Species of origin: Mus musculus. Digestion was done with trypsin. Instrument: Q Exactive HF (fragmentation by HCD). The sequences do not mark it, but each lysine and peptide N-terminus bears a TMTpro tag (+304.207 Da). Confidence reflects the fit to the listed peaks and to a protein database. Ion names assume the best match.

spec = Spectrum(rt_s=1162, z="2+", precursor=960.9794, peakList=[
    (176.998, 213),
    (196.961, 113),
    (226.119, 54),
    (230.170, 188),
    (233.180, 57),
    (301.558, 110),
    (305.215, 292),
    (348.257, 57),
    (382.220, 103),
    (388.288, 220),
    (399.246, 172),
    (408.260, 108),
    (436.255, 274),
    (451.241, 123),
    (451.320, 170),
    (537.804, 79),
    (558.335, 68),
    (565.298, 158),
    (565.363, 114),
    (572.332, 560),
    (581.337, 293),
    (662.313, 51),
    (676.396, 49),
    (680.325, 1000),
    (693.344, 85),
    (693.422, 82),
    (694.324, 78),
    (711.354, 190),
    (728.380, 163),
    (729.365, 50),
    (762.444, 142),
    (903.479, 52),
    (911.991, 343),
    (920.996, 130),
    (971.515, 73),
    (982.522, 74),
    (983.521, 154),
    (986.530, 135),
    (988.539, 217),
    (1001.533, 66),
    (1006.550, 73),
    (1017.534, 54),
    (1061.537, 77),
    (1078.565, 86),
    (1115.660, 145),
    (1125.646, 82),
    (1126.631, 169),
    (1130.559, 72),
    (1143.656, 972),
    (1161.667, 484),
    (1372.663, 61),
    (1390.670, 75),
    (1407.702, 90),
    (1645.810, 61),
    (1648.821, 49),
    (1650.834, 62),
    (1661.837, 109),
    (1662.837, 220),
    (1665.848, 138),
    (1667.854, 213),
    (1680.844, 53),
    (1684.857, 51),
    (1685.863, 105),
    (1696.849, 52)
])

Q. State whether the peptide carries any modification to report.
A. Yes, the peptide carries phosphorylation on S7.

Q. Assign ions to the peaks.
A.
451.320 → y1 +K
565.363 → y2 +N
693.422 → y3 +Q
436.255 → b1 +M
565.298 → b2 +E
680.325 → b3 +D
1061.537 → b6 +PQR
676.396 → y3-NH3
762.444 → y4-H3PO4
1143.656 → y7-H3PO4
572.332 → y7-H3PO4++
662.313 → b3-H2O
1130.559 → b7-H3PO4
1372.663 → b9-H3PO4
408.260 → a1
911.991 → precursor-H3PO4++
226.119 → internal PQ
382.220 → internal PQR
305.215 → tag ion

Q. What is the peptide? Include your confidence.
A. MEDPQRS[Phospho]QNK
Match probability: 99%
Next best: none found

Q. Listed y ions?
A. y1, y2 and y3.

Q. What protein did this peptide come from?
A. Ephexin-1 (Ngef, Q8CHT1), residues 690 to 699.

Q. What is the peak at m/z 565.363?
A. The ion y2 accounts for m/z 565.363: the last 2 residues (NK), charge 1+.

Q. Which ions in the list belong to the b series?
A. b1, b2, b3 and b6.